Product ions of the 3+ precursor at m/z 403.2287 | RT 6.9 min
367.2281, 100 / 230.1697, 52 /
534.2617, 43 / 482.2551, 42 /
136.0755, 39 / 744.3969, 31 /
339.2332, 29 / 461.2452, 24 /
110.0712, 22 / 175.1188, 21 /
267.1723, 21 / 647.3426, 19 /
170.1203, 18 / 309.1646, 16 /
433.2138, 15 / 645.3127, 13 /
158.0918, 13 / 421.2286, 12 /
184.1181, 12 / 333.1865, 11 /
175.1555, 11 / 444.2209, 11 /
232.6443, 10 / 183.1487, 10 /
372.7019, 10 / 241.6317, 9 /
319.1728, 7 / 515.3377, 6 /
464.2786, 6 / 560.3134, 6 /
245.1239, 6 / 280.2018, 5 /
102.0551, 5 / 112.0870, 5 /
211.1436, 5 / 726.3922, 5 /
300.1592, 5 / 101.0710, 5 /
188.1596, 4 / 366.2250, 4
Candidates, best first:
1) (tmt)-HPPLTNSGR [near certain]
Modified residues: a TMT 6/10/11-plex tag on the N-terminus
Mass error: -2.4 ppm
Bond coverage: 7 of 8
Precursor neutral mass: 1206.664 Da
Stretches of unproven order: S7-G8
Peak assignments: 367.2281 [b1], 230.1697 [whole tag], 534.2617 [y5], 744.3969 [y7], 339.2332 [a1], 110.0712 [immonium H], 175.1188 [y1], 647.3426 [y6], 433.2138 [y4], 158.0918 [y1-NH3], 421.2286 [y8 2+], 184.1181 [b1 2+], 232.6443 [b2 2+], 183.1487 [int PL-CO], 372.7019 [y7 2+], 319.1728 [y3], 464.2786 [b2], 112.0870 [immonium R-NH3], 211.1436 [int PL], 726.3922 [y7-H2O]

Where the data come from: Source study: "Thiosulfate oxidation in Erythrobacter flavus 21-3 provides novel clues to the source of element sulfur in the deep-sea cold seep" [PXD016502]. The biological material was derived from Qipengyuania flava. The study asks how the cold-seep bacterium Erythrobacter flavus 21-3, which lacks the Sox complex, oxidises thiosulfate and makes zero-valent sulfur. TMT proteomics compared cells grown in 2216E medium with or without 40 mM thiosulfate, harvested at 18 h and 36 h, in three biological replicates. Candidate genes were then tested with knockout mutants. The sample: strain: 21-3; genome: CP032228; material: cells; genotype: wild type; medium: 2216E marine broth in artificial seawater. The proteins were cleaved with trypsin. The instrument in this experiment was Q Exactive Plus; ions were fragmented by HCD.